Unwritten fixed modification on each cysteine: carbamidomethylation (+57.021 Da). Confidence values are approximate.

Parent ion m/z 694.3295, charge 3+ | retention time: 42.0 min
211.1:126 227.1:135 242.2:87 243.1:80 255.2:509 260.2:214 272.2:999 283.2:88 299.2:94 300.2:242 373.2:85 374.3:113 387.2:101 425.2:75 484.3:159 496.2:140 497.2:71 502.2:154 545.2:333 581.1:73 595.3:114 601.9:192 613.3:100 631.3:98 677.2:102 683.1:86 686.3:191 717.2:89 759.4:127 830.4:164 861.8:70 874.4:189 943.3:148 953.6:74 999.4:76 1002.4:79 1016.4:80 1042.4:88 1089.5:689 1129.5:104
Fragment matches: b3 at 242.2, y3 at 425.2, y4 at 496.2, y5 at 595.3, y9 at 953.6
Sequence: GPSEYYEAACSSALVALHR 0.90
Modifications: only the fixed ones
Formula: C90H137N25O30S
Monoisotopic mass: 2079.9684 Da
From protein: Polyketide synthase PksR (pksR, O31784)
Organism: Bacillus subtilis
Residues whose order the peaks leave open: G1-S3, E4-C10, S11-L14, L17-R19

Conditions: Sample organism: Bacillus subtilis subsp. subtilis NCIB 3610 = ATCC 6051 = DSM 10. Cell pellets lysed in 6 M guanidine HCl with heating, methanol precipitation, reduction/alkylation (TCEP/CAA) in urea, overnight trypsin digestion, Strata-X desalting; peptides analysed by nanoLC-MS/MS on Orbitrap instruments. Conditions of this sample: strain: NCIB 3610; material: pellicle biofilm cells; time: 28 h. The peptides result from digestion with trypsin. Peptides were fragmented with HCD. MS2 resolution: low (0.5 m/z tolerance).